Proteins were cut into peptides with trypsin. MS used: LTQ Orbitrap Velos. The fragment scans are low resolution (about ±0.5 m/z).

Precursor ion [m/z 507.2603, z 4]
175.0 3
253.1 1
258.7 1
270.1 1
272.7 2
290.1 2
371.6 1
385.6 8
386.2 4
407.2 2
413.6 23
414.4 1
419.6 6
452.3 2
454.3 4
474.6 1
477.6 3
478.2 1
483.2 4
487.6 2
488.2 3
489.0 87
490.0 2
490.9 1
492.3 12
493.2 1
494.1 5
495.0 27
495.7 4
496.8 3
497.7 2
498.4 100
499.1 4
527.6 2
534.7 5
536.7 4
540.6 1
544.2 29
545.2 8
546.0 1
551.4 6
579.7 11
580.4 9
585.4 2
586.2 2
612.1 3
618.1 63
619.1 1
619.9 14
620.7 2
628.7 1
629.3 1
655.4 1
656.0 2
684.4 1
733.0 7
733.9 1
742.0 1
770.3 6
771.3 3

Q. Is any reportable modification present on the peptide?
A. No.

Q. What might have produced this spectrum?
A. IRHHPEHFSGRPREDR
Assignment confidence: high, 99%

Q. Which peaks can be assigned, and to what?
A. 175.0 [y1], 495.0 [y12^3+], 407.2 [b3], 544.2 [b4], 770.3 [b6], 385.6 [b6^2+], 454.3 [b7^2+], 579.7 [b14^3+], 618.1 [b15^3+], 619.9 [y10-18^2+], 413.6 [y10-18^3+], 489.0 [y12-18^3+], 580.4 [y14-18^3+], 545.2 [b4 13C], 771.3 [b6 13C]

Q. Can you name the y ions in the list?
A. y1 and y12.

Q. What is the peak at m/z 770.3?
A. mz=770.3; ion=b6; description=the first 6 residues (IRHHPE), charge 1+

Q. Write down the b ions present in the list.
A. b3, b4, b6, b7, b14 and b15.